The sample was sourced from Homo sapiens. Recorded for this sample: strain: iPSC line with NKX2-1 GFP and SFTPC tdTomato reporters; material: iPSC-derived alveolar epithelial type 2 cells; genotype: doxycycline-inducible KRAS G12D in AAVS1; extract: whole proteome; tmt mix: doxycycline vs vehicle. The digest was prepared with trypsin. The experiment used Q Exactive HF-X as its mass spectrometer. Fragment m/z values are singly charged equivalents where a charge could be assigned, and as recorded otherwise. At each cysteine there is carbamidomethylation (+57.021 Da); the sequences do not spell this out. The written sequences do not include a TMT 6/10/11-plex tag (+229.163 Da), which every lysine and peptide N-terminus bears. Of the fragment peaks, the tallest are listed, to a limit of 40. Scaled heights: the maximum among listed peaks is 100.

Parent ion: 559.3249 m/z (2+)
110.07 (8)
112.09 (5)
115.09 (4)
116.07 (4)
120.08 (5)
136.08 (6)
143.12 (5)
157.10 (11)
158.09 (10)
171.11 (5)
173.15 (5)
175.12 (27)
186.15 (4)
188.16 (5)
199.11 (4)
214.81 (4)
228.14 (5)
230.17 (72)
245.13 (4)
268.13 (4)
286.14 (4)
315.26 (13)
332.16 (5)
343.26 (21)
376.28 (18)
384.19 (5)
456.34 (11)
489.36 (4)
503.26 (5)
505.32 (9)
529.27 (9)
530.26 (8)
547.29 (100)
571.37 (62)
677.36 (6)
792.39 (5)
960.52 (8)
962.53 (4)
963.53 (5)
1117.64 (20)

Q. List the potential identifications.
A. LLDPTSSR
Match confidence: probable, 90%

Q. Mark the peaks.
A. 547.29: y5 | 230.17: intact tag | 571.37: b3 | 175.12: y1 | 343.26: b1 | 1117.64: p | 315.26: a1 | 456.34: b2 | 158.09: y1-NH3 | 529.27: y5-H2O | 530.26: y5-NH3 | 112.09: R-NH3 immonium | 332.16: y3-NH3 | 171.11: int(PT-CO) | 245.13: y2-NH3 | 268.13: int(PTS-H2O) | 286.14: int(PTS) | 199.11: int(PT)

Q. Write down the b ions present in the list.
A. b1, b2 and b3.